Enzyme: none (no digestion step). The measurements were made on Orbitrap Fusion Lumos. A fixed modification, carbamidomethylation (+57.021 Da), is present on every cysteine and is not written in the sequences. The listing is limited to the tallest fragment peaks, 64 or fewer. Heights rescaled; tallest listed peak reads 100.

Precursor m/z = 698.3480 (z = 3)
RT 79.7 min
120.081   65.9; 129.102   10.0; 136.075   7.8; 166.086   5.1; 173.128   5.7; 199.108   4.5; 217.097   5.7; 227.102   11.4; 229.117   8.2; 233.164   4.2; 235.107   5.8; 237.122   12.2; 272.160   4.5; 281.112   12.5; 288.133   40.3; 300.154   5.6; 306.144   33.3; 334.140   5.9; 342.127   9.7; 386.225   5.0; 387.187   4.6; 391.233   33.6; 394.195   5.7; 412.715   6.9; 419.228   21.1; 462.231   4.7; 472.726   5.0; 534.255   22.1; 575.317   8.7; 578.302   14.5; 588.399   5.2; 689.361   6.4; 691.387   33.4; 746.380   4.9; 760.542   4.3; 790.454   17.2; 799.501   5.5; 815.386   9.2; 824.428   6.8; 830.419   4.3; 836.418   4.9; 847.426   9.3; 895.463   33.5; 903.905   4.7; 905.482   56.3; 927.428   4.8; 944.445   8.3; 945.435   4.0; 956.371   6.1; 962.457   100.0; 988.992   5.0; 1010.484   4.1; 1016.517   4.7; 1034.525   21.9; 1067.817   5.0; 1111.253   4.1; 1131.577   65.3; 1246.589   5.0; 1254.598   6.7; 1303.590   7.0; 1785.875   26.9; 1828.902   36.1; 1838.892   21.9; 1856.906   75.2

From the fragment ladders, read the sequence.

Precursor neutral mass is 2092.022 Da (m/z 698.3480, charge state 3+).

y ions, from the C-terminus, starting at water plus a proton (19.018):
y2 237.122: +218.104 = a gap that may be A + F (this step gives no order)
y? 578.302: +341.180 = residues left unassigned
y? 691.387: +113.085 = L/I
y? 790.454: +99.067 = V
y? 905.482: +115.028 = D
y? 1034.525: +129.043 = E
y? 1131.577: +97.052 = P
Gap between the last y ion and the whole peptide (MH+): 961.45 = residues left unassigned

Stepping through the b ions from the N-terminus, beginning from a proton (1.007):
b? 334.140: +333.133 = a gap that may be F + W, or M(+15.99) + W (this step gives no order)
b? 462.231: +128.091 = K
b? 575.317: +113.086 = L/I
b? 689.361: +114.044 = N
b? 746.380: +57.019 = G
b? 847.426: +101.046 = T
b? 962.457: +115.031 = D
b? 1303.590: +341.133 = residues left unassigned
b? 1785.875: +482.285 = residues left unassigned
b? 1856.906: +71.031 = A
Interval from the last b ion to the full peptide (MH+ less H2O): 218.11 = a gap that may be A + F (this step gives no order)

Between the cleavages of b 1785.875 and y 578.302, by the precursor mass: 270.14 = a gap that may be N + R (this step gives no order)

That gives [333.133]KLNGTDPEDVL[270.14]A[218.104]; these steps do not settle the rest. Read L as L or I.

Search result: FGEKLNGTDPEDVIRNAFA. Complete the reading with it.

333.133: FGE, 333.132 by calculation
270.14: RN, 270.144 by calculation
218.104: FA, 218.106 by calculation
Total: 2092.023 Da calculated, 2092.022 Da from the precursor.

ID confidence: high
Fragment ions: 237.122 is y2, 578.302 is y5, 691.387 is y6, 790.454 is y7, 905.482 is y8, 1034.525 is y9, 1131.577 is y10, 334.140 is b3, 462.231 is b4, 575.317 is b5, 689.361 is b6, 746.380 is b7, 847.426 is b8, 962.457 is b9, 1303.590 is b12, 836.418 is b15²⁺, 1785.875 is b16, 1856.906 is b17, 1016.517 is y9-H2O, 944.445 is b9-H2O, 945.435 is b9-NH3, 472.726 is b9-H2O²⁺, 1838.892 is b17-H2O, 306.144 is a3, 1828.902 is a17, 199.108 is int. PE-CO, 227.102 is int. PE, 342.127 is int. DPE, 120.081 is F immonium